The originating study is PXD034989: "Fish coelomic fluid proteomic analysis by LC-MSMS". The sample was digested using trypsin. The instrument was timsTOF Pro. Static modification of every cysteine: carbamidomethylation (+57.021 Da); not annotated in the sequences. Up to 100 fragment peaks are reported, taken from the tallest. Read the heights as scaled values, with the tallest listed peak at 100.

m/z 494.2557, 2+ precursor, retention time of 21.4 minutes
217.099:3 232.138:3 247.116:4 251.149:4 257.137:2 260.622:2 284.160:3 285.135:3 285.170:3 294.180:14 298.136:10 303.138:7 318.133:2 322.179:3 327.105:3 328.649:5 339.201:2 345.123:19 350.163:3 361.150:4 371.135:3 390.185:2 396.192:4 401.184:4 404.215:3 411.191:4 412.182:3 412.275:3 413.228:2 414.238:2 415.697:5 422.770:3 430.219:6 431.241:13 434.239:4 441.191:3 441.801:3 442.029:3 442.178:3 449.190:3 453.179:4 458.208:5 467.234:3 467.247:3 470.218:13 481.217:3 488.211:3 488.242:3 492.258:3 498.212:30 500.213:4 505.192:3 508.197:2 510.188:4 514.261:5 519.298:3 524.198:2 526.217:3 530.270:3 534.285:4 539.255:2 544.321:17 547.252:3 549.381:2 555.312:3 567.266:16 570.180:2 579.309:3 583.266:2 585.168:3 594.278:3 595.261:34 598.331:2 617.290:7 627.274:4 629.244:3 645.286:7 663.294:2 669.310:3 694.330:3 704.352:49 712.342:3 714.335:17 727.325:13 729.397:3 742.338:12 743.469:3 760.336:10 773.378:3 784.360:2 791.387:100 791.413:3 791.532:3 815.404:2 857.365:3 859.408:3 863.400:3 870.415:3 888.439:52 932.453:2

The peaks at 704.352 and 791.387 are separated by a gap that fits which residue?
The gap comes to 87.035. The residue that fits is serine (S), residue mass 87.032.

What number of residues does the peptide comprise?
8 residues in total.

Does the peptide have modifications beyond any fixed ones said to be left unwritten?
No, nothing to report.

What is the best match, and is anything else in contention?
VPSCLHFK
Match confidence: firm, 99%
Next best: -

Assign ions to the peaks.
294.18 [y2], 431.24 [y3], 544.32 [y4], 704.35 [y5], 791.39 [y6], 396.19 [y6++], 888.44 [y7], 284.16 [b3], 694.33 [b6], 413.23 [y3-H2O], 773.38 [y6-H2O], 870.42 [y7-H2O], 539.26 [b5-H2O], 345.12 [internal PSC], 361.15 [internal SCL], 458.21 [internal PSCL], 498.21 [internal SCLH], 595.26 [internal PSCLH]